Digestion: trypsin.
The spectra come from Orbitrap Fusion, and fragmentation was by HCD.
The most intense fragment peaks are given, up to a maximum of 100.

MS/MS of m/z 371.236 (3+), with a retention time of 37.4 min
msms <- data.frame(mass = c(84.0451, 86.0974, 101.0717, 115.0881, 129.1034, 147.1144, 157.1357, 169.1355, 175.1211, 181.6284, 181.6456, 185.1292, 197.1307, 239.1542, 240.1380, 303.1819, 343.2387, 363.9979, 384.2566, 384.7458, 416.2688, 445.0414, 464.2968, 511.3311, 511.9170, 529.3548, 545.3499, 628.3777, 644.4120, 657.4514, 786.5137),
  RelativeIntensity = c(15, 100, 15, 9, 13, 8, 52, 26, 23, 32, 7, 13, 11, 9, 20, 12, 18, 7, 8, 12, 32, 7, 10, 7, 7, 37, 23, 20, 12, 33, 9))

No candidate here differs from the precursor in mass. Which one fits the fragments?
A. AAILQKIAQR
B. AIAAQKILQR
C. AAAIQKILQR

Choice B, AIAAQKILQR. b and y ions that find a matching peak: 2 for A, 7 for B and 5 for C.

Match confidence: 99%
Fragment assignments: y1 at 175.1211, y2 at 303.1819, y3 at 416.2688, y4 at 529.3548, y5 at 657.4514, y8^2 at 464.2968, b2 at 185.1292, y6-NH3^2 at 384.7458, a2 at 157.1357, immonium Q-NH3 at 84.0451, immonium L/I at 86.0974, immonium Q at 101.0717